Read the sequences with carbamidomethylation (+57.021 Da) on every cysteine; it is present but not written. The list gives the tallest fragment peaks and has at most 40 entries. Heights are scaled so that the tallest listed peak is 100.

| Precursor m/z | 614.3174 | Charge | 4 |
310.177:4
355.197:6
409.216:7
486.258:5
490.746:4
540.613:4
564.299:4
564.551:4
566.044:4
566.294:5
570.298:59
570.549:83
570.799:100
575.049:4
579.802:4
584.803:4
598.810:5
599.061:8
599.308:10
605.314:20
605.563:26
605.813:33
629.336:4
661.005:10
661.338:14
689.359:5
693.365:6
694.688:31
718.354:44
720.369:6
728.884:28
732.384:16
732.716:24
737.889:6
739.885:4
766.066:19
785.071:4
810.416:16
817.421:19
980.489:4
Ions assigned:
y2	310.177
y5	661.338
y6	718.354
y7	817.421
y7++	409.216
y8	980.489
y8++	490.746
y13++	739.885
y17+++	661.005
y18+++	694.688
y19+++	732.384
y20+++	766.066
y21+++	785.071
b14++	737.889
b4-H2O	355.197
b11-H2O++	579.802
b12-H2O++	629.336
b13-H2O++	693.365
b14-H2O++	728.884
b15-H2O++	810.416
y19+++ M+1	732.716
Best match: TGTLTTNRMTVVQAYVGDVHYK (confidence 0.99)
Molecular formula: C107H172N30O34S
Error: +1.3 ppm
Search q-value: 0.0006
Taxon: Mus musculus
Precursor neutral mass: 2453.240 Da
Order taken from the database: T6-M9, T10-A14, D18-H20, Y21-K22

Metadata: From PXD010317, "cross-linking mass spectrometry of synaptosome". The origin of the sample is Mus musculus. The digest was prepared with trypsin. Instrument = LTQ Orbitrap Elite; fragmentation = CID.